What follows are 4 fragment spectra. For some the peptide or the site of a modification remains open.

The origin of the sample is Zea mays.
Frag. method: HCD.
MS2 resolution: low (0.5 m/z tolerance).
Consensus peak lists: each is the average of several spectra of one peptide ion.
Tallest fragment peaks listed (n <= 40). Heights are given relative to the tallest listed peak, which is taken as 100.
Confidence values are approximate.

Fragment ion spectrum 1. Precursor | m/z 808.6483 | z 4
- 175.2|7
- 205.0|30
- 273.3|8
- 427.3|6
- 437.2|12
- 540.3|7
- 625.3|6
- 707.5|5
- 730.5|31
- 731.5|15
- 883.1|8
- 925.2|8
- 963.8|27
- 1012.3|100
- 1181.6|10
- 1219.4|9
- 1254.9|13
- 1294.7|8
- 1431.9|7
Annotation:
y7 730.5
y10 1181.6
y11 1294.7
y12 1431.9
y16(2+) 963.8
y17(2+) 1012.3
y22(2+) 1219.4
y23(2+) 1254.9
b2 205.0
b6 625.3
b4-18 437.2
a4 427.3
a5 540.3
y25-18(3+) or y25-17(3+) 883.1
y7+i 731.5
Assignment: M[+15.9949]GSYLGVAAASANPPHFIHLC[+57.0215]YKPTDGNVK
Probability correct: 0.90
Calculated monoisotopic mass: 3230.5641 Da
Residues the ladder does not order: M1-G2, S3-G6, A9-N13, P15-I18, C21-K23, P24-K30

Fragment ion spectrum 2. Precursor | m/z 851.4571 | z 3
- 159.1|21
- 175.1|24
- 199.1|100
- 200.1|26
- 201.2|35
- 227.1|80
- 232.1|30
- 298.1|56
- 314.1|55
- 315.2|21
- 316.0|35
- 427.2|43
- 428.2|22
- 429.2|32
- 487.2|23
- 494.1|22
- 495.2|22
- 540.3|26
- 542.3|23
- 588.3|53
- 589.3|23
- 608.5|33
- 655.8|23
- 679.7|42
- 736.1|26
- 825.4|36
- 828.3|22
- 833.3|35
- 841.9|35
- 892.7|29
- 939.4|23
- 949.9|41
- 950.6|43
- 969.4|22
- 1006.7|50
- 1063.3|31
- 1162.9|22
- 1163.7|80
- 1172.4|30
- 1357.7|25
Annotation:
y6 588.3
y14(2+) 679.7
y17(2+) 828.3
y18(2+) 892.7
y19(2+) 950.6
y21(2+) 1063.3
y23(2+) 1163.7
b2 227.1
b3 298.1
b4 427.2
b5 540.3
b12(2+) 655.8
b16(2+) 833.3
a2 199.1
y6+i 589.3
Assignment: LLAELLDEALLN[+0.9840]AGNNGNKPSLSGK
Probability correct: 0.40
Next best: LLAELLDEALLNAGNN[+0.9840]GNKPSLSGK, probability 0.35; LLAELLDEALLNAGN[+0.9840]NGNKPSLSGK, probability 0.10; LLAELLDEALLNAGNNGN[+0.9840]KPSLSGK, probability 0.05

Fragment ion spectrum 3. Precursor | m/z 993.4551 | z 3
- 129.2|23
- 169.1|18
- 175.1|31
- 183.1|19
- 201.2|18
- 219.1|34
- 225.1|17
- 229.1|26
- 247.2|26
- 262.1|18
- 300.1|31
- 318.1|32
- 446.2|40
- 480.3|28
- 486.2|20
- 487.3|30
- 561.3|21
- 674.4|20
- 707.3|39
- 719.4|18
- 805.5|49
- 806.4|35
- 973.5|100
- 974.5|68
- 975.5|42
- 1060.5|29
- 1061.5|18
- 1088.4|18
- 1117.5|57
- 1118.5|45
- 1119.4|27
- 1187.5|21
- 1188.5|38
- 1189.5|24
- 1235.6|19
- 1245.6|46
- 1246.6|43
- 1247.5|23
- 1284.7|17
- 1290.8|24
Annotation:
y1 175.1
y2 262.1
y4 446.2
y5 561.3
y6 674.4
y7 805.5
y9 973.5
y9(2+) 487.3
y10 1060.5
y11 1117.5
y12 1188.5
y13 1245.6
b2 247.2
b3 318.1
b8(2+) 480.3
b9 1088.4
b10 1187.5
b2-18 229.1
b3-18 300.1
a2 219.1
y9+i 974.5
y10+i 1061.5
y11+i 1118.5
y12+i 1189.5
y13+i 1246.6
Assignment: M[+15.9949]VALFDHEEVGSDSAQ[+0.9840]GAGSPAMLDALSR
Probability correct: 0.99
Calculated monoisotopic mass: 2977.3434 Da
Residues the ladder does not order: M1-V2, L4-E8, G11-Q16, P21-A22, A26-L27

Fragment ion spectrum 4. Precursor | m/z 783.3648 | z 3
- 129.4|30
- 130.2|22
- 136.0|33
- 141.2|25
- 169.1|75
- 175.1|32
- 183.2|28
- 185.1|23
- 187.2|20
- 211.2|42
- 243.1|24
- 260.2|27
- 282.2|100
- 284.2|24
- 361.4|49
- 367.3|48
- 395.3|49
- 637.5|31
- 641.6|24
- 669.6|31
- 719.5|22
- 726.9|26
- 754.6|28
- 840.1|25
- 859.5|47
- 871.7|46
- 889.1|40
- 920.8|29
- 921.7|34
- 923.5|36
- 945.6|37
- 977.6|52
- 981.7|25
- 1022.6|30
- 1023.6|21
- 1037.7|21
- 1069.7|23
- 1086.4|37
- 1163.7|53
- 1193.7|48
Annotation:
y1 175.1
y2 361.4
y6 719.5
y8 923.5
y9 1086.4
y11(2+) 669.6
y12(2+) 726.9
y14(2+) 871.7
y15(2+) 920.8
y16(2+) 977.6
y18(2+) 1069.7
b2 211.2
b3 282.2
b4 395.3
a2 183.2
Y immonium 136.0
Assignment: LPAILVC[+57.0215]EN[+0.9840]NHYGM[+15.9949]GTAEWR
Probability correct: 0.99
Calculated monoisotopic mass: 2347.0725 Da
Residues the ladder does not order: L1-P2, C7-E8, N10-H11, G13-M14, G15-E18